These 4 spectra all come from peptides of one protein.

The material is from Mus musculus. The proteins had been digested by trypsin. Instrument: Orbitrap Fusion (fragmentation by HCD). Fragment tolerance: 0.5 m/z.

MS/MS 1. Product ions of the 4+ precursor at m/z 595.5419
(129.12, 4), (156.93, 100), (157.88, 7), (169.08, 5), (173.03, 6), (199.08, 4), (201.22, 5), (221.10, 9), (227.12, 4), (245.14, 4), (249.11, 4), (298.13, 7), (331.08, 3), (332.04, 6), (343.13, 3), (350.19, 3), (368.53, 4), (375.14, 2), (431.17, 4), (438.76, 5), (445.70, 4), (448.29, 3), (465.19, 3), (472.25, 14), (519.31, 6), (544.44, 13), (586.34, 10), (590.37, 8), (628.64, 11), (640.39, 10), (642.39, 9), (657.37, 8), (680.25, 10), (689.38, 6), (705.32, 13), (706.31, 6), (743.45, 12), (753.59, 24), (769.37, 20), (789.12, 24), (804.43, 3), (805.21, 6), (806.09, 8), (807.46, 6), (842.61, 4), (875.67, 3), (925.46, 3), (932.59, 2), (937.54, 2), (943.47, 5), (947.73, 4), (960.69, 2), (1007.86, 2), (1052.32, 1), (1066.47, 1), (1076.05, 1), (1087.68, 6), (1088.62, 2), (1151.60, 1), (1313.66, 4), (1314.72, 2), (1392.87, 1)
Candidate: RGEEPAEPAEPEPTEAWKVEK (99%)
Fragment assignments: [(375.14, "y3"), (689.38, "y5"), (1087.68, "y9"), (544.44, "y9++"), (1313.66, "y11"), (657.37, "y11++"), (438.76, "y11+++"), (806.09, "y14++"), (343.13, "b3"), (472.25, "b4"), (640.39, "b6"), (769.37, "b7"), (937.54, "b9"), (1066.47, "b10"), (743.45, "y6-NH3"), (1088.62, "y9 isotope"), (1314.72, "y11 isotope")]

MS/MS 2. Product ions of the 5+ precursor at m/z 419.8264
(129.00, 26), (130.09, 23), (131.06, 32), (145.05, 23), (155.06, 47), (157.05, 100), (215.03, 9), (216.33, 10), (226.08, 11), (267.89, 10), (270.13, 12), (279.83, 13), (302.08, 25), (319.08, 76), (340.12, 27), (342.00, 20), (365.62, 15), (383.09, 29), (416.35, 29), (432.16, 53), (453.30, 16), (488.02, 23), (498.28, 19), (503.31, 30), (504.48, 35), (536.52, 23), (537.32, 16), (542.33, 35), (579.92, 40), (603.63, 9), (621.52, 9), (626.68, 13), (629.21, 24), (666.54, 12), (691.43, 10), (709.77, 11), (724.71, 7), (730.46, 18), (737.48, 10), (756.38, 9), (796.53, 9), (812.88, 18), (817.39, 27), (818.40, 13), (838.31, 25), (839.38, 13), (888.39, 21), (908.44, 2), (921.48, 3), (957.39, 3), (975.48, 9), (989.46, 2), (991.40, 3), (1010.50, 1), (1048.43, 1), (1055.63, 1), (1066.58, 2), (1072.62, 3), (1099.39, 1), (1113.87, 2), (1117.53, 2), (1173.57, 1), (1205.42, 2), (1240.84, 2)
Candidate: QASALIDRPAPHFERTASK (99%)
Fragment assignments: [(691.43, "y6"), (838.31, "y7"), (975.48, "y8"), (1072.62, "y9"), (756.38, "y13++"), (812.88, "y14++"), (542.33, "y14+++"), (579.92, "y15+++"), (629.21, "b12++"), (957.39, "y8-H2O"), (270.13, "b3-NH3"), (340.12, "b4-H2O"), (453.30, "b5-H2O"), (503.31, "b10-H2O++"), (416.35, "parent-H2O^5"), (839.38, "y7 isotope")]

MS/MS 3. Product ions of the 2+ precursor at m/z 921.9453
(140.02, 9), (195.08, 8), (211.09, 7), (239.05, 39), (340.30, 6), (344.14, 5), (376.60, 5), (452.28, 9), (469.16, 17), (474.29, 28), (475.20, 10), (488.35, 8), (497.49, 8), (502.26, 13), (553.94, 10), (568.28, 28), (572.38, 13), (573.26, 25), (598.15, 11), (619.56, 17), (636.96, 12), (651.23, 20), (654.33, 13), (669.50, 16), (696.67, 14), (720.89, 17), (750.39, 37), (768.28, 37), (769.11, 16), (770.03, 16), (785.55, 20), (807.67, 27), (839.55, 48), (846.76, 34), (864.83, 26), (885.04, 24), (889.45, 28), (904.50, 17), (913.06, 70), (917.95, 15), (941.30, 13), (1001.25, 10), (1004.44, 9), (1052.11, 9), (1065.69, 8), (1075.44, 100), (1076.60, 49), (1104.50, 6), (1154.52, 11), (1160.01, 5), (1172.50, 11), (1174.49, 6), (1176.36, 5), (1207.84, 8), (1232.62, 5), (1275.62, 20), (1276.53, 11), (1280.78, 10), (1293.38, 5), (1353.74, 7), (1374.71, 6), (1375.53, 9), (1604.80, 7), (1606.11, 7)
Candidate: THTEVTVPTSNGDQTQK (99%)
Fragment assignments: [(1075.44, "y10"), (1174.49, "y11"), (1275.62, "y12"), (1374.71, "y13"), (1604.80, "y15"), (239.05, "b2"), (340.30, "b3"), (469.16, "b4"), (568.28, "b5"), (768.28, "b7"), (651.23, "b6-H2O"), (750.39, "b7-H2O"), (211.09, "a2"), (913.06, "parent-H2O++"), (769.11, "b7 isotope"), (1076.60, "y10 isotope"), (1276.53, "y12 isotope")]

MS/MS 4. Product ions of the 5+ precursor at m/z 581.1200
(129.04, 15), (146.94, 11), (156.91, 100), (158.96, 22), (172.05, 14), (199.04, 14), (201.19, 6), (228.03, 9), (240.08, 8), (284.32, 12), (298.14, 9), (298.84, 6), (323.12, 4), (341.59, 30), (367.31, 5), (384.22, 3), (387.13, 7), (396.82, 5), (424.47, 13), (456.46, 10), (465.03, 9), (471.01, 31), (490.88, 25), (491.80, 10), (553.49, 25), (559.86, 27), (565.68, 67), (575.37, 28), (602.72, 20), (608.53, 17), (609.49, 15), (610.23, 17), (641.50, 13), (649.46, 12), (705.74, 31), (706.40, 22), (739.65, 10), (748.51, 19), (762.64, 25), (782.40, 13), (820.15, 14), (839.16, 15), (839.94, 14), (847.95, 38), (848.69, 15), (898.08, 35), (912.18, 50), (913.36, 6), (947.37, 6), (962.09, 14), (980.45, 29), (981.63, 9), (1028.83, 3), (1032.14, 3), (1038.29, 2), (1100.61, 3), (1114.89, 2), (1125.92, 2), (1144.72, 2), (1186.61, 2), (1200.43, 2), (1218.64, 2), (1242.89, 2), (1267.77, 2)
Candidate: RLSTHSPFRTLNINGQVPTGDGPPLVK (99%)
Fragment assignments: [(146.94, "y1"), (456.46, "y4"), (553.49, "y5"), (610.23, "y6"), (782.40, "y8"), (980.45, "y10"), (490.88, "y10++"), (298.14, "b5++"), (341.59, "b6++"), (705.74, "b12++"), (762.64, "b13++"), (847.95, "b15++"), (565.68, "b15+++"), (912.18, "b16++"), (608.53, "b16+++"), (641.50, "b17+++"), (848.69, "b24+++"), (228.03, "y2-H2O"), (839.16, "b15-H2O++"), (129.04, "a1 or y1-H2O"), (981.63, "y10 isotope")]

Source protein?
Protein 4.1 (Epb41, P48193).

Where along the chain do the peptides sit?
QASALIDRPAPHFERTASK (520-538), RGEEPAEPAEPEPTEAWKVEK (592-612), THTEVTVPTSNGDQTQK (613-629), RLSTHSPFRTLNINGQVPTGDGPPLVK (701-727).

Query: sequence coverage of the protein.
Coverage 10% (84/858 residues).